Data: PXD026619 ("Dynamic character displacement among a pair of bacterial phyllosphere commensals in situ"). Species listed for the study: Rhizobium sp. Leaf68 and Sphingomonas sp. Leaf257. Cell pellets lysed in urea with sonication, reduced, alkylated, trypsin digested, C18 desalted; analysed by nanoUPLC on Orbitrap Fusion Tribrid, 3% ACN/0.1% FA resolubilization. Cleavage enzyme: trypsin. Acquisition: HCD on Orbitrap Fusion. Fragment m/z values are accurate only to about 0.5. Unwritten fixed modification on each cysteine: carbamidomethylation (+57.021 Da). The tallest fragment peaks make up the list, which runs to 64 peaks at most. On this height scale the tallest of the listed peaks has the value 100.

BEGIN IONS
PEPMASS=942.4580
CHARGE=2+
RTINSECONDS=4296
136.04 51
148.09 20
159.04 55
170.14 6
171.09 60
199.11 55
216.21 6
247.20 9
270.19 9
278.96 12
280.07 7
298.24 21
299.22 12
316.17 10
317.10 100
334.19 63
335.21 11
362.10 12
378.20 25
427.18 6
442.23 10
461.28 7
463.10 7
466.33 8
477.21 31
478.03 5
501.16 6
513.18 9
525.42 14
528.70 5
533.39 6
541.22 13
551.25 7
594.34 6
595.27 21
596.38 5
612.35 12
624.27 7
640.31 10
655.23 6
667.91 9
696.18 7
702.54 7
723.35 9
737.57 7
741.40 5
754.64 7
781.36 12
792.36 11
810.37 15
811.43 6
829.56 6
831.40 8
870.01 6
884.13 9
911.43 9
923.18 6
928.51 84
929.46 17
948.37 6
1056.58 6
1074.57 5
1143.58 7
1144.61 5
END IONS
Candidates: {"VVYDYTSKPPGTIEWE": "99%"}
Chemical formula: C88H126N18O28
Calculated mass: 1882.8989 Da
Explained intensity: 66%
Bonds covered: 10 of 15
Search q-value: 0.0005
From protein: GMP synthase [glutamine-hydrolyzing] (guaA, A0A7Y7US27)
Protein positions: 502-517
Peak assignments: 317.10 y2-NH3, 928.51 y8, 334.19 y2 or a3, 171.09 a2, 199.11 b2, 159.04 Imm-W, 136.04 Imm-Y, 477.21 b4, 148.09 y1, 929.46 y8 isotope, 810.37 b7-H2O, 362.10 b3, 612.35 a5, 640.31 b5, 316.17 y2-H2O, 723.35 b6-H2O, 884.13 y15-H2O 2+, 831.40 y7, 1143.58 y10, 463.10 y3, 811.43 b7-H2O isotope, 1056.58 y9, 1144.61 y10 isotope, 478.03 b4 isotope, 741.40 b6, 528.70 y9 2+